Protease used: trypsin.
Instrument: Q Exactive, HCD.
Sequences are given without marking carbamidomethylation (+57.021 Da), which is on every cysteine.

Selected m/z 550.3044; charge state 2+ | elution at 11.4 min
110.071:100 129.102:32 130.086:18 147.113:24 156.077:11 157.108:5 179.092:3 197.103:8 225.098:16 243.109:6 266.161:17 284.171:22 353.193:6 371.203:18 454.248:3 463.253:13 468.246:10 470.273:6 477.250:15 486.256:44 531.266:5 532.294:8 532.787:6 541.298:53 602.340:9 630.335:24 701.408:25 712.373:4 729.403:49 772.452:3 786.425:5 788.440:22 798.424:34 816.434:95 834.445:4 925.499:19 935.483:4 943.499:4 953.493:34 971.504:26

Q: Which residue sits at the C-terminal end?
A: K = lysine.

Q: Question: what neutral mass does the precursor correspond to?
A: 1098.594 Da, from (m/z − 1.00728) × 2.

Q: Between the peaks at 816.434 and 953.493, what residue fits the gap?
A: A gap of 137.059 fits histidine (H), residue mass 137.059.

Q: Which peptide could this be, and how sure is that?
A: RTWSVVSHK (secure, 99%)

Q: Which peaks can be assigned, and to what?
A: immonium H at 110.071, y1-H2O at 129.102, y1-NH3 at 130.086, y1 at 147.113, SH-CO internal at 197.103, SH internal at 225.098, y2-H2O at 266.161, y2 at 284.171, y3-H2O at 353.193, y3 at 371.203, y8-H2O 2+ at 463.253, b8-H2O 2+ at 468.246, y4 at 470.273, b8 2+ at 477.250, b4 at 531.266, p-H2O 2+ at 541.298, a5 at 602.340, b5 at 630.335, a6 at 701.408, b6-NH3 at 712.373, b6 at 729.403, a7 at 788.440, b7-H2O at 798.424, b7 at 816.434, a8 at 925.499, b8-H2O at 935.483, y8 at 943.499, b8 at 953.493

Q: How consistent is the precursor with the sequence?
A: Calculation gives m/z 550.3040, hence an error of +0.7 ppm.